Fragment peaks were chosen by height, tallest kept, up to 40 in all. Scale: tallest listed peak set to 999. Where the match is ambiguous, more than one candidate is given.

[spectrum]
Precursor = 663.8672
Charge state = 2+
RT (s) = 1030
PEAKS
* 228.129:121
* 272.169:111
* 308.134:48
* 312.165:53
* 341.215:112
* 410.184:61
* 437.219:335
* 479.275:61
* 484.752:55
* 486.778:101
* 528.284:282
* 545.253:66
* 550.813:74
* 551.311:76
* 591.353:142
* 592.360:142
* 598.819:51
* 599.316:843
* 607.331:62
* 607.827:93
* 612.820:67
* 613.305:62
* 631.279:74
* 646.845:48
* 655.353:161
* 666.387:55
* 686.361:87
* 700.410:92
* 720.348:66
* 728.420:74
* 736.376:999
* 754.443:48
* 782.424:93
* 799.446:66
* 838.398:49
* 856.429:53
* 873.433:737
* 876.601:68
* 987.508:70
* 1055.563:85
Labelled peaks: 272.17: y2 +PR; 528.28: y5 +AQG; 599.32: y6 +A; 736.38: y7 +H; 873.43: y8 +H; 437.22: y8++; 607.33: y11++ +NLI; 228.13: b2 +LN; 341.22: b3 +L; 591.35: b5 +IH; 728.42: b6 +H; 799.45: b7 +A; 1055.56: b10 +AQG; 312.17: y3-NH3; 598.82: y11-NH3++; 782.42: b7-NH3; 655.35: precursor-NH3++
Proposed sequence: LNLIHHAAQGPR (confidence 0.99)
Chemical formula: C58H95N21O15
Calculated mass: 1325.7317 Da
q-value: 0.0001
Precursor neutral mass: 1325.720 Da
Peptide ends: one end was not made by the enzyme

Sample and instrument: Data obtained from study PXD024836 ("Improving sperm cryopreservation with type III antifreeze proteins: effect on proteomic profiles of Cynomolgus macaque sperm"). Recorded for this sample: organism: Macaca fascicularis; material: sperm. Digested with trypsin. Acquired on timsTOF Pro.